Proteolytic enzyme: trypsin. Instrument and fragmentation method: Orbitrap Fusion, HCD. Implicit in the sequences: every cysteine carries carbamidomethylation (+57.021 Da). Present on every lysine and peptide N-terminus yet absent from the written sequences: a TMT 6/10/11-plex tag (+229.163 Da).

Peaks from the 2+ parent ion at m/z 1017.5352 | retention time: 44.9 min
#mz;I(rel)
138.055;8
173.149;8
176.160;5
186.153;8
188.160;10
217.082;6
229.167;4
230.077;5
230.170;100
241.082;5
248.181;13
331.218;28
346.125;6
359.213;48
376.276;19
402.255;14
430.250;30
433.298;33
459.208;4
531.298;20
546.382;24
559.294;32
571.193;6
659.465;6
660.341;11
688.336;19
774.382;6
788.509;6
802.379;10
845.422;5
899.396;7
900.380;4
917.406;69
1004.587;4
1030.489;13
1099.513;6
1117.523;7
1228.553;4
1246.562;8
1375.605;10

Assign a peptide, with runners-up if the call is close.
EAEENDLSEEILGK (prob. 0.99)

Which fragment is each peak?
217.082 = internal SE, 230.077 = internal ND, 230.170 = cleaved tag, 331.218 = a1, 346.125 = internal SEE, 359.213 = b1, 376.276 = y1, 402.255 = a2, 430.250 = b2, 433.298 = y2, 459.208 = internal LSEE, 531.298 = a3, 546.382 = y3, 559.294 = b3, 659.465 = y4, 660.341 = a4, 688.336 = b4, 774.382 = a5, 788.509 = y5, 802.379 = b5, 899.396 = b6-H2O, 900.380 = b6-NH3, 917.406 = b6, 1004.587 = y7, 1030.489 = b7, 1099.513 = b8-H2O, 1117.523 = b8, 1228.553 = b9-H2O, 1246.562 = b9, 1375.605 = b10

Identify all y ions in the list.
y1, y2, y3, y4, y5 and y7.

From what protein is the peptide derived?
Disks large-associated protein 2 (Dlgap2, P97837), residues 896 to 909.

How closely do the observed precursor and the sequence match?
Computed m/z 1017.5358, giving -0.6 ppm error.